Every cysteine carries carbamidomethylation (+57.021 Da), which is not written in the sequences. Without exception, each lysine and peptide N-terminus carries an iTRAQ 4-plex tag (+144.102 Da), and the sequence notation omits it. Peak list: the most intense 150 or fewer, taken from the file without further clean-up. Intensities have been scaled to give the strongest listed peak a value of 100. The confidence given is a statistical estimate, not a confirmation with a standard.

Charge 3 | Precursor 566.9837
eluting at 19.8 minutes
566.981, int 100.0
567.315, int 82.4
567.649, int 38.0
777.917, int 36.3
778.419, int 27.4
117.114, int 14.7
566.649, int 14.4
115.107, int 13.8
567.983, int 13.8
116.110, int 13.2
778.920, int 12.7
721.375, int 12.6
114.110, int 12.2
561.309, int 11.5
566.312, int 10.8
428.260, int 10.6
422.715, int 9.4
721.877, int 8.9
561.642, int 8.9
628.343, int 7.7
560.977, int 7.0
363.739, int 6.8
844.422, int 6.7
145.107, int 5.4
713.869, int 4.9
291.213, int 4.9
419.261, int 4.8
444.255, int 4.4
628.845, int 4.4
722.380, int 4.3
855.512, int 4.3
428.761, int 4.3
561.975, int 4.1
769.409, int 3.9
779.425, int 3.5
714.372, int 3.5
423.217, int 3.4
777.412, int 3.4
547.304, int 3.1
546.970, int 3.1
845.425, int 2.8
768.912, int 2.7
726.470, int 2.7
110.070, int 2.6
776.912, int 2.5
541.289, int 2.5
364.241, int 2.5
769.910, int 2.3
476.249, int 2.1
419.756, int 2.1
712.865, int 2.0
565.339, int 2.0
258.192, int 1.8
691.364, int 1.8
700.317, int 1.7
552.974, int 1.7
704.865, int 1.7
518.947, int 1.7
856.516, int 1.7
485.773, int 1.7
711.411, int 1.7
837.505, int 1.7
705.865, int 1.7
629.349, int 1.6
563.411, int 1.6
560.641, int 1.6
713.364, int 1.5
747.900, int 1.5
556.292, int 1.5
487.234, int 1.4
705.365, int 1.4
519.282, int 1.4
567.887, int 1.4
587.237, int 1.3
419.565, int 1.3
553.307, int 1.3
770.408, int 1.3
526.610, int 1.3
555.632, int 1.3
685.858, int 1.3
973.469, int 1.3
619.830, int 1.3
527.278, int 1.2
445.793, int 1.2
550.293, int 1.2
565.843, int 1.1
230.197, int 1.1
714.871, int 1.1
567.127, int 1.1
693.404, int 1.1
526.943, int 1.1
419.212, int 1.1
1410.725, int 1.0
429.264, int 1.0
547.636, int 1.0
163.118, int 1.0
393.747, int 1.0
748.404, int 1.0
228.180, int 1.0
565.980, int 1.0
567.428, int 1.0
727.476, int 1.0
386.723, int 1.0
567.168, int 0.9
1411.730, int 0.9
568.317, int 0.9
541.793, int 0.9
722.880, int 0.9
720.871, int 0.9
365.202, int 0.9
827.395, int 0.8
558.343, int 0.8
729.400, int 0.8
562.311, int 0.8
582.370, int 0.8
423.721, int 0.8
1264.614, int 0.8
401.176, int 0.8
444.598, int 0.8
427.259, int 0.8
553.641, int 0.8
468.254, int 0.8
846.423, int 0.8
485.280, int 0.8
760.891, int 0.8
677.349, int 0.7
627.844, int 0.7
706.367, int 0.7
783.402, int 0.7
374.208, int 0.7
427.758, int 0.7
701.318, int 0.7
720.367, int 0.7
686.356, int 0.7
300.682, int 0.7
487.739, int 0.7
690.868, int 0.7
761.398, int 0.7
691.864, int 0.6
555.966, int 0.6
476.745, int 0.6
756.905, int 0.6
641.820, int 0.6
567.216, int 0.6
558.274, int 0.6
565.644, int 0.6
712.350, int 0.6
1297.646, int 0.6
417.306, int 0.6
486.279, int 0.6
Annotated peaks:
291.21  y1
563.41  y2
726.47  y3
363.74  y3^2+
855.51  y4
428.26  y4^2+
485.77  y5^2+
550.29  y6^2+
628.34  y7^2+
685.86  y8^2+
721.38  y9^2+
258.19  b1
444.26  b3
300.68  b4^2+
729.40  b5
365.20  b5^2+
844.42  b6
422.72  b6^2+
973.47  b7
487.23  b7^2+
704.87  b9^2+
837.51  y4-18
541.29  y6-18^2+
619.83  y7-17^2+
677.35  y8-17^2+
712.87  y9-17^2+
827.40  b6-17
230.20  a1
560.98  parent-18^3+
561.31  parent-17^3+
566.98  parent^3+
401.18  internal DRE
145.11  intact tag
114.11  reporter
115.11  reporter
116.11  reporter
117.11  reporter
364.24  y3^2+ iso1
423.22  b6^2+ iso1
423.72  b6^2+ iso2
428.76  y4^2+ iso1
429.26  y4^2+ iso2
486.28  y5^2+ iso1
487.74  b7^2+ iso1
541.79  y6-18^2+ iso1
561.64  parent-17^3+ iso1
561.98  parent-17^3+ iso2
562.31  parent-17^3+ iso3
628.85  y7^2+ iso1
629.35  y7^2+ iso2
686.36  y8^2+ iso1
705.37  b9^2+ iso1
705.87  b9^2+ iso2
706.37  b9^2+ iso3
713.36  y9-17^2+ iso1
721.88  y9^2+ iso1
722.38  y9^2+ iso2
722.88  y9^2+ iso3
727.48  y3 iso1
845.43  b6 iso1
846.42  b6 iso2
856.52  y4 iso1
Suggested sequence: IADREDEYKK [high]
Formula: C66[13C]9H123N18[15N]3O23 | Monoisotopic mass: 1697.9314 Da | Precursor mass error: -1.2 ppm | Explained intensity: 49% | Cleavages seen: 9 of 9 | Source protein: Splicing factor 3B subunit 1 (SF3B1, O75533) | Measured neutral mass: 1697.929 Da | Order taken from the database: none

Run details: The analysed material came from Homo sapiens. Conditions of this sample: strain: HCT116; material: cells; health: colorectal cancer; itraq mix: metastatic clone (116, 117) vs non-metastatic parent clone (114, 115). The peptides come from proteins digested with trypsin. MS used: LTQ Orbitrap Velos.